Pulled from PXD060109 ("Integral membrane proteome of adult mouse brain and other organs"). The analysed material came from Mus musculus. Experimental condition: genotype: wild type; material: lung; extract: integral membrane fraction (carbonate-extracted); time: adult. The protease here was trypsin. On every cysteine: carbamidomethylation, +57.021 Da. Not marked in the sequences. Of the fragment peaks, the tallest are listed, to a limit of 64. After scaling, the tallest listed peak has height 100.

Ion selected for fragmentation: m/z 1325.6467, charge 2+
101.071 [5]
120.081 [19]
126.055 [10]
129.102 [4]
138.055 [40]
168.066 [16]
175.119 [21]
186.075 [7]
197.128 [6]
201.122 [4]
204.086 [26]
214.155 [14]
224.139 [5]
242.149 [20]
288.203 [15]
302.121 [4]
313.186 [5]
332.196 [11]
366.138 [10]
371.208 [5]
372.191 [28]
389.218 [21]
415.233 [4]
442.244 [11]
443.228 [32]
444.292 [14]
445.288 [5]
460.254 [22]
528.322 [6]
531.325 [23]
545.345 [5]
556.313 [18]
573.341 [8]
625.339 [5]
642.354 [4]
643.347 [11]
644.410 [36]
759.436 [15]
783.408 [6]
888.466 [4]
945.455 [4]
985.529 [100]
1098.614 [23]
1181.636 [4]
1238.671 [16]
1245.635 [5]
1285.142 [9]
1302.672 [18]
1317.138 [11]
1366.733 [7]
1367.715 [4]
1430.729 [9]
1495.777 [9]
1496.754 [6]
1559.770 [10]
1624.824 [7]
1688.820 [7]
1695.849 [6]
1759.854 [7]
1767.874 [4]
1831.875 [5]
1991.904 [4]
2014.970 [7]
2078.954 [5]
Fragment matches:
y1+ +R	175.119
y2+ +I	288.203
y4+ +GV	444.292
y5+ +S	531.325
y6+ +L	644.410
y7+ +D	759.436
y9+ +PE	985.529
y10+ +L	1098.614
y12+ +GM(+15.99)	1302.672
y13+ +Q	1430.729
y14+ +E	1559.770
y15+ +E	1688.820
y16+ +A	1759.854
b2+ +QL	242.149
b3+ +F	389.218
b4+ +A	460.254
b5+ +L	573.341
y12-CH4SO+	1238.671
y13-CH4SO+	1366.733
y14-CH4SO+	1495.777
y15-CH4SO+	1624.824
y16-CH4SO+	1695.849
b2-H2O+	224.139
b3-H2O+	371.208
b3-NH3+	372.191
b4-H2O+	442.244
b4-NH3+	443.228
b5-NH3+	556.313
b6-H2O+	642.354
b6-NH3+	643.347
b9-NH3+	945.455
a1+	101.071
a2+	214.155
a5+	545.345
p-NH3++	1317.138
int(LS)	201.122
int(LFA)	332.196
Imm-F	120.081
Possible identities:
* QLFALSCAAEEQGM(+15.99)LPEDLSGVIR, 99%
PTMs: oxidation on M14
Protein match: Guanine nucleotide-binding protein G(i) subunit alpha-2 (Gnai2, P08752)
Residues: 106-129